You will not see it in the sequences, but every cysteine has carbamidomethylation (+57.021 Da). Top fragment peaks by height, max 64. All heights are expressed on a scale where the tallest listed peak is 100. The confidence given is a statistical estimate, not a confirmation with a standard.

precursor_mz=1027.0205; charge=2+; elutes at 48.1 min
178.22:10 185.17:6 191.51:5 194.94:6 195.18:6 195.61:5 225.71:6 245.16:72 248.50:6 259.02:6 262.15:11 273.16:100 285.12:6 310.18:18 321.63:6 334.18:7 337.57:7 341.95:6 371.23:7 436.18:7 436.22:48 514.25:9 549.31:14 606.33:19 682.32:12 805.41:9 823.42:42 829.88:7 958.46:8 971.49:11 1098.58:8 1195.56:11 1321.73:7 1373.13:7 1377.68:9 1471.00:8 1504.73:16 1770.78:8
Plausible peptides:
1. (+26.02)-VFYLGAYDKFPSTLDYK [about even, 40%]
Measured neutral mass: 2052.026 Da
Labelled peaks:
178.22 10 unknown
185.17 6 unknown
191.51 5 unknown
194.94 6 unknown
195.18 6 unknown
195.61 5 unknown
225.71 6 unknown
245.16 72 a2
248.50 6 unknown
259.02 6 unknown
262.15 11 unknown
273.16 100 b2
285.12 6 unknown
310.18 18 y2
321.63 6 unknown
334.18 7 int YLG
337.57 7 unknown
341.95 6 unknown
371.23 7 unknown
436.18 7 unknown
436.22 48 b3
514.25 9 int PSTLD
549.31 14 b4
606.33 19 b5
682.32 12 unknown
805.41 9 y7-H2O
823.42 42 y7
829.88 7 unknown
958.46 8 unknown
971.49 11 unknown
1098.58 8 y9
1195.56 11 unknown
1321.73 7 unknown
1373.13 7 unknown
1377.68 9 unknown
1471.00 8 unknown
1504.73 16 y13
1770.78 8 unknown

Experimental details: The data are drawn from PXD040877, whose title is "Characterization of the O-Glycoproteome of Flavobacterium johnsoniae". Biological source: Flavobacterium johnsoniae UW101. Sample conditions: strain: UW101; extract: SDS-PAGE gel bands, trypsin digest. Proteins were cut into peptides with trypsin. Spectra from Orbitrap Fusion Lumos.